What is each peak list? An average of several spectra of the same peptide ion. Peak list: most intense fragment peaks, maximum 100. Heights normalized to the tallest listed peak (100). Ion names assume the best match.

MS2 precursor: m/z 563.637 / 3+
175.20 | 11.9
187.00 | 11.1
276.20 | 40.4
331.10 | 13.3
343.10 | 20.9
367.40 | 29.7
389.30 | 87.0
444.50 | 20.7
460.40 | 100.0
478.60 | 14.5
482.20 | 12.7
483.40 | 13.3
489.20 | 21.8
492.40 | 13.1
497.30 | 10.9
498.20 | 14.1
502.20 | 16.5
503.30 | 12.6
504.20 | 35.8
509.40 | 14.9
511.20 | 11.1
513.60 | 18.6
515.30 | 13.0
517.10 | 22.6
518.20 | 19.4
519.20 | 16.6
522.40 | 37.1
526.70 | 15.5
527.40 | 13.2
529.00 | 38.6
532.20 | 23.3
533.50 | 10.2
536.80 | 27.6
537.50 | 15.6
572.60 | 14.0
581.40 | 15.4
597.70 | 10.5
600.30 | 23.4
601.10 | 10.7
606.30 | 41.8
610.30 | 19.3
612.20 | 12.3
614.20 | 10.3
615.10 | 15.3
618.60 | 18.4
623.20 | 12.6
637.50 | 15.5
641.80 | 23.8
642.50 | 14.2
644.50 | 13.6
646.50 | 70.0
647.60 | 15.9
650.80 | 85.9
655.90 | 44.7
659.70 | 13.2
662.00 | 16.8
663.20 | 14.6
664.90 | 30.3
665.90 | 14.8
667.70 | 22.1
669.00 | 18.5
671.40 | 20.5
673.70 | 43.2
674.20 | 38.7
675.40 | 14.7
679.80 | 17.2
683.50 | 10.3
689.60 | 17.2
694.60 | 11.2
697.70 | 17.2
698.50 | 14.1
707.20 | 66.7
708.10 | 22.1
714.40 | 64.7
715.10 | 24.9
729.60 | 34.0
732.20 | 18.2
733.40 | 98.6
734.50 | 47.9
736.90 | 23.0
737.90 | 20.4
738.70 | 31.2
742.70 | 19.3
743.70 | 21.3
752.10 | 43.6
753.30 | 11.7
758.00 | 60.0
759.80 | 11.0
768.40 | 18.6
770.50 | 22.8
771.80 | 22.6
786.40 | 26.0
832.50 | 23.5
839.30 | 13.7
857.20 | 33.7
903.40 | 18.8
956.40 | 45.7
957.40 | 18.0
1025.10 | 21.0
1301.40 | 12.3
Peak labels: 460.40 -> y4, 733.40 -> y6, 389.30 -> y3, 650.80 -> b14 2+, 646.50 -> y5, 707.20 -> b15 2+, 758.00 -> b16 2+, 734.50 -> y6 isotope, 956.40 -> b11, 752.10 -> y15 2+, 606.30 -> b13-H2O 2+, 276.20 -> y2, 674.20 -> y13 2+, 522.40 -> b12 2+, 367.40 -> y6 2+, 786.40 -> b9, 832.50 -> y7, 343.10 -> b4, 903.40 -> y8, 957.40 -> b11 isotope, 647.60 -> y5 isotope, 175.20 -> y1, 187.00 -> b2
Hits:
  GEGVTGATIAVSWAITR (almost certain, 98%)
PTMs: none
Molecular formula: C74H121N21O24
Monoisotopic mass: 1687.8893 Da
Explained intensity: 41%
Bond coverage: 10 of 16
Protein: Uncharacterized oxidoreductase C26F1.07 (SPAC26F1.07, Q10494)
Position in protein: 246-262
Organism: Schizosaccharomyces pombe

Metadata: In terms of species, the sample is from Schizosaccharomyces pombe. Fragmentation by CID. Fragments were measured at unit resolution, so match them within 0.5 m/z.